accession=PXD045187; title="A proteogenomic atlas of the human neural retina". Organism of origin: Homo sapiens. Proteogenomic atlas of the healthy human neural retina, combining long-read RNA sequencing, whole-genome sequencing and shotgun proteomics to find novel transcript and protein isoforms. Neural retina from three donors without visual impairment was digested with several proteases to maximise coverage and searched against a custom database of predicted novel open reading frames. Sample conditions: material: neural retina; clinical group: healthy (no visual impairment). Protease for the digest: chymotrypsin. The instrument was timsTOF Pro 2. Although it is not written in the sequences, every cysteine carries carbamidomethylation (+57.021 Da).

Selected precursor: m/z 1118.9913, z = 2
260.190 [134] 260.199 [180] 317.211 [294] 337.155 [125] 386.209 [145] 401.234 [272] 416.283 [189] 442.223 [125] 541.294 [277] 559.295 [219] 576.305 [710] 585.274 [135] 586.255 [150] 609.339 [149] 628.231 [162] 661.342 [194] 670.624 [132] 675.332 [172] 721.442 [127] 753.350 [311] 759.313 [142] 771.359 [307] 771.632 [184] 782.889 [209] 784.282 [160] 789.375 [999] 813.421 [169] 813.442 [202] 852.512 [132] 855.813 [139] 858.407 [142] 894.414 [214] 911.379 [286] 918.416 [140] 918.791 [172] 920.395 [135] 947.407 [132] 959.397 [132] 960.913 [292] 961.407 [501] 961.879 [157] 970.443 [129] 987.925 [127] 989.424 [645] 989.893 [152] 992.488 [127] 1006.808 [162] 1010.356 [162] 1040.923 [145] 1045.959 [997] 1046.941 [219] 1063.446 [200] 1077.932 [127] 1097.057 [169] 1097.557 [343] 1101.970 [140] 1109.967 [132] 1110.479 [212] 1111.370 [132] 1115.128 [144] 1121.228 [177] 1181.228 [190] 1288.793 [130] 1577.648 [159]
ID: SDVVSATEPCKPCTECVGLQ [65%]
Assignments: y(9) 1063.446; y(13) 1577.648; b(8) 789.375; b(16)^2 911.379; b(17)^2 +V 960.913; b(18)^2 +G 989.424; b(19)^2 +L 1045.959; y(17)-H2O^2 959.397; b(8)-H2O 771.359; precursor-H2O^2 1109.967; precursor-NH3^2 1110.479; b(17)^2 13C 961.407